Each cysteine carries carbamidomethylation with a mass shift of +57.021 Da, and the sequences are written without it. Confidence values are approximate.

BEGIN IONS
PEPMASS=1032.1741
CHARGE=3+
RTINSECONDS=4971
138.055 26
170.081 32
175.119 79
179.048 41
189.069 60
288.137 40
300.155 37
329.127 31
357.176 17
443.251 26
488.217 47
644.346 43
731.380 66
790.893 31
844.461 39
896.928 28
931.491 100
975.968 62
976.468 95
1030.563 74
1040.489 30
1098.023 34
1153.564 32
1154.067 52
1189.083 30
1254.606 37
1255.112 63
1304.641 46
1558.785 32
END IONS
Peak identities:
| m/z | ion |
|---|---|
| 175.119 | y1+ |
| 644.346 | y6+ |
| 731.380 | y7+ |
| 844.461 | y8+ |
| 931.491 | y9+ |
| 1030.563 | y10+ |
| 1558.785 | y15+ |
| 896.928 | y17++ |
| 975.968 | y19++ |
| 1040.489 | y20++ |
| 1153.564 | y22++ |
| 1189.083 | y23++ |
| 1254.606 | y24++ |
| 189.069 | b2+ |
| 288.137 | b3+ |
| 488.217 | b5+ |
| 300.155 | internal VEA |
| 329.127 | internal PAC |
| 357.176 | internal GVEA |
| 976.468 | y19++ isotope |
| 1154.067 | y22++ isotope |
| 1255.112 | y24++ isotope |
Peptide: MGVEAVMALLEGTPDTPACVVSLSGNQAVR + a sodium ion in place of a proton (+21.982 Da) (site open) 90%
Protein's organism: Mus musculus

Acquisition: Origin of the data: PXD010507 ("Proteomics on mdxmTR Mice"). Taxonomy: Mus musculus. Label-free proteomics of skeletal muscle from mdxmTR mice, a Duchenne muscular dystrophy model lacking dystrophin and the telomerase RNA component. The protein sample was treated with trypsin for digestion. Mass spectrometer used: Q Exactive.